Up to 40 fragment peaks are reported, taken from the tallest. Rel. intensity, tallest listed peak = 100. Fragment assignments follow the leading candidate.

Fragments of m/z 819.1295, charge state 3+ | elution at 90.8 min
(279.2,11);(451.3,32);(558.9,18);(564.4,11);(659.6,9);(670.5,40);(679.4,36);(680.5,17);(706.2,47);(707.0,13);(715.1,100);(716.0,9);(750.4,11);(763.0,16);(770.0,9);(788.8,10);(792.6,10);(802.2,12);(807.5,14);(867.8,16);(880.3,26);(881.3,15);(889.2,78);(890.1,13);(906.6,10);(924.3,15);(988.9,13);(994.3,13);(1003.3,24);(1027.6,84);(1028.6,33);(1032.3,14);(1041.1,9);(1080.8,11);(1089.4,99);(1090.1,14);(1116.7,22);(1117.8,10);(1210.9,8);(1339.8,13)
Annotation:
- y1, 451.3
- y7^2+, 558.9
- y2, 564.4
- b9^2+, 670.5
- y3, 679.4
- y10-18^2+, 706.2
- y10^2+, 715.1
- y11^2+, 788.8
- y4, 792.6
- b13^2+, 889.2
- y5, 906.6
- b15-18^2+, 994.3
- b15^2+, 1003.3
- b6, 1027.6
- b6 M+1, 1028.6
- y7, 1116.7
- y7 M+1, 1117.8
- b9, 1339.8
Candidate peptides:
#1 [TMTpro]-EVFEAFPNTPINIDIK[TMTpro]	99%
PTMs: a TMTpro tag on the N-terminus and a TMTpro tag on K16
Error: +0.5 ppm
Share of listed intensity explained: 61%
Cleavages seen: 8 of 15
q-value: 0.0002
Organism: Homo sapiens

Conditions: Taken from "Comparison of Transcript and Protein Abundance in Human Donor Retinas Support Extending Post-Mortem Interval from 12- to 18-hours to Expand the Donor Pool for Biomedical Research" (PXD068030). Organism of origin: Homo sapiens. The sample: material: retina (macular punch inferior to fovea); mixed in multiplex: post-mortem interval 12 h and 18 h, 7 donors; fraction: high pH fraction 29% acetonitrile. The protein sample was treated with trypsin for digestion. For these measurements the instrument was Orbitrap Eclipse and fragmentation was done by CID. Fragments were measured at unit resolution, so match them within 0.5 m/z.